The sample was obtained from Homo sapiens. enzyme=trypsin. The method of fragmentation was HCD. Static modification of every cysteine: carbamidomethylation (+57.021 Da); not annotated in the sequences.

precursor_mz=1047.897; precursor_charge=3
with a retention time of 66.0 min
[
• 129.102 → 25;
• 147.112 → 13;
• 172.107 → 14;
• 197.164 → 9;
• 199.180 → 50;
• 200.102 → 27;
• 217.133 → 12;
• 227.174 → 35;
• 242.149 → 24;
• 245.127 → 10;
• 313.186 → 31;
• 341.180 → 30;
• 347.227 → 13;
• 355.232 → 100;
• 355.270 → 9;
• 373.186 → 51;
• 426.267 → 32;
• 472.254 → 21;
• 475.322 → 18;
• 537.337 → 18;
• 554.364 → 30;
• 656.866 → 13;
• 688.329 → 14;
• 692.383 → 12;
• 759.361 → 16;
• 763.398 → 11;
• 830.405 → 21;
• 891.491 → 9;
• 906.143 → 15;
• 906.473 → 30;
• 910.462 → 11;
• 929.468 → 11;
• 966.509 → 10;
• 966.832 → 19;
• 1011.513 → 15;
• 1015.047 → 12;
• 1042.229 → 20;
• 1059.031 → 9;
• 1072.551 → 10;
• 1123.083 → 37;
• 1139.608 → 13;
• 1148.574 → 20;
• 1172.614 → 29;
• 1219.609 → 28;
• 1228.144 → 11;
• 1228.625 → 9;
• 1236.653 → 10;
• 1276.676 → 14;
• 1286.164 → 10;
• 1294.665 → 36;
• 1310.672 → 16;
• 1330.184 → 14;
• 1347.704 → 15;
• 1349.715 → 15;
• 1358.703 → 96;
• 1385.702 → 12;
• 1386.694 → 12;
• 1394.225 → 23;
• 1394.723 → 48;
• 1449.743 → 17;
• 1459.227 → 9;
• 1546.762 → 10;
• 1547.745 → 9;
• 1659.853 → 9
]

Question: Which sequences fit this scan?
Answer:
- LIQAPFQVTDAAVLNNVAHTFGLMDTVKK (99%)

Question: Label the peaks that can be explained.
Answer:
mz,ion
355.232,b3
1358.703,y25++
373.186,internal PFQ
199.180,a2
1394.723,y26++ isotope
1123.083,y21++
227.174,b2
426.267,b4
313.186,internal IQA
1172.614,y22++
200.102,internal QA
129.102,y1-H2O
242.149,internal IQ
1394.225,y26++
472.254,internal PFQV
475.322,y4
1449.743,y27-NH3++
1347.704,y12
1276.676,y11
688.329,internal PFQVTD
172.107,internal QA-CO
147.112,y1
1139.608,y10
217.133,internal PF-CO
1015.047,y19++
1385.702,y26-NH3++
1236.653,y23++
245.127,internal PF
1072.551,y20++
891.491,y8

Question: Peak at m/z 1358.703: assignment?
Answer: m/z 1358.703 represents y25++, namely the last 25 residues (PFQVTDAAVLNNVAHTFGLMDTVKK), charge 2+.

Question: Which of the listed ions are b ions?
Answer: b2, b3 and b4.